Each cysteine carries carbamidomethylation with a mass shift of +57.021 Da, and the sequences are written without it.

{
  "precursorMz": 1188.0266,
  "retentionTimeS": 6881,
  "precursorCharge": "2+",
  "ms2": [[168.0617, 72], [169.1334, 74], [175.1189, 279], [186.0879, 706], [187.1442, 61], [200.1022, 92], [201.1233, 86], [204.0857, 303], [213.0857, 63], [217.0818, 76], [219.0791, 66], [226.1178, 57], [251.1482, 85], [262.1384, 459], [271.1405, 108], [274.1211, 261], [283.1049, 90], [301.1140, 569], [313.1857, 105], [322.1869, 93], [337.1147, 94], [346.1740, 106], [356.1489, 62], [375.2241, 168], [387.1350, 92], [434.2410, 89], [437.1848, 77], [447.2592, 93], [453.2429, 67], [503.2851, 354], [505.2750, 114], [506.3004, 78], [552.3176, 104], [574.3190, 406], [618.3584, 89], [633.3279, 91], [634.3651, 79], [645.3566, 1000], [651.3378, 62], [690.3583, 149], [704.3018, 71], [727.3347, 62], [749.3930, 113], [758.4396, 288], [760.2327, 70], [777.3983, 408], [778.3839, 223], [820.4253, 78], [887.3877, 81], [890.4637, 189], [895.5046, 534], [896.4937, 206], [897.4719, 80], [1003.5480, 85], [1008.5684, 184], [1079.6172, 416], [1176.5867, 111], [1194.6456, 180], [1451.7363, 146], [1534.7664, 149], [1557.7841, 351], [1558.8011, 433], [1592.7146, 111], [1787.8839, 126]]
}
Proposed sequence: NADMSEEM[+15.9949]QEDAIHIAAGAIDK
Probability: 0.80
Other candidates: NADM[+15.9949]SEEMQEDAIHIAAGAIDK [0.15]
The doubt is over which residue is modified.
Fragment assignments (best match):
645.3566,y7
186.0879,b2
301.1140,b3
895.5046,y9
262.1384,y2
1079.6172,y11
574.3190,y6
503.2851,y5
758.4396,y8
1008.5684,y10
1194.6456,y12
375.2241,y3
1451.7363,y14
271.1405,int AAGA
313.1857,int IAAG
322.1869,int AIH
200.1022,int AAG
283.1049,b3-18
251.1482,int IH
217.0818,int SE
760.2327,b7-17
219.0791,int MS

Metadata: Source species: Schistosoma mansoni. Conditions of this sample: material: male posterior third (back end); time: adult, 45 days after mouse infection; sex: male. The proteins were cleaved with trypsin.